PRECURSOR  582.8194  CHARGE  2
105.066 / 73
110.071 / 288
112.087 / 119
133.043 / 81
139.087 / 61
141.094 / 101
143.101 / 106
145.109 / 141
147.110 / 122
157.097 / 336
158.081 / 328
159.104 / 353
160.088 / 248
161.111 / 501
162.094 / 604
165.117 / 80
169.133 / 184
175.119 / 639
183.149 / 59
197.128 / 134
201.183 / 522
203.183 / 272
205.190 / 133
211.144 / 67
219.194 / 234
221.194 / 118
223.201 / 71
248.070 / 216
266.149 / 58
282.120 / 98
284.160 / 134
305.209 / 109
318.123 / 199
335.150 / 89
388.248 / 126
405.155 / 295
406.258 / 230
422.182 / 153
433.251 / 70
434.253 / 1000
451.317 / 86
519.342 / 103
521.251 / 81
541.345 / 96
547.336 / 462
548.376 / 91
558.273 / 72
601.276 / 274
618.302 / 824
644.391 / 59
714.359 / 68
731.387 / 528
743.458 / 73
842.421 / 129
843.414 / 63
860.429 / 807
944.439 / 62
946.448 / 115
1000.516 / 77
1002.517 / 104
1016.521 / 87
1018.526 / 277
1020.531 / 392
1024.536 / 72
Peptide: (+304.21)-ELPVSC(+57.02)R - 99%
Modifications: an iTRAQ 8-plex tag on the N-terminus and carbamidomethylation on C6
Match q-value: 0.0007
Protein's organism: Phaeodactylum tricornutum
Observed mass: 1163.624 Da
Residues whose order the peaks leave open: none
Peak labels: [(112.087, "R-NH3 immonium"), (133.043, "C(cam) immonium"), (175.119, "y1"), (266.149, "internal-PVS-H2O"), (284.160, "internal-PVS"), (318.123, "y2-NH3"), (335.150, "y2"), (405.155, "y3-NH3"), (406.258, "a1"), (422.182, "y3"), (434.253, "b1"), (519.342, "a2"), (521.251, "y4"), (547.336, "b2"), (601.276, "y5-NH3"), (618.302, "y5"), (644.391, "b3"), (714.359, "y6-NH3"), (731.387, "y6"), (743.458, "b4")]

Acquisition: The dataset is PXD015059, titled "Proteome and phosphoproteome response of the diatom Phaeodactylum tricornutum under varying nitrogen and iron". The biological material was derived from Phaeodactylum tricornutum. Protease used: trypsin. The instrument used was LTQ Orbitrap Velos.